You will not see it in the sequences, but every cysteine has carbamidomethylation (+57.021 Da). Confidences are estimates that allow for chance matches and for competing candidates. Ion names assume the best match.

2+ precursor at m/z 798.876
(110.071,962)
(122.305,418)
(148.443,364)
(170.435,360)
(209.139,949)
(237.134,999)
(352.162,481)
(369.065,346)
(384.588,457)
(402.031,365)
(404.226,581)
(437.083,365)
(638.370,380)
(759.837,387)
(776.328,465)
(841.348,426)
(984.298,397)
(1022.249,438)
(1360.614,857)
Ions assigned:
m/z 404.226: y(3)
m/z 776.328: y(6)
m/z 1360.614: y(12)
m/z 237.134: b(2)
m/z 352.162: b(3)
m/z 209.139: a(2)
m/z 110.071: imm(H)
Possible peptides: {"HVDIGDLAPCDTQR": "90%"}
Modifications: only the fixed ones
Source protein: malate synthase (ugl, A0A671VCU3)
Residues: 127-140
Protein's organism: Sparus aurata
Neutral mass: 1595.737 Da

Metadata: Species of origin: Sparus aurata. The protease used was trypsin. Acquisition was done on Q Exactive.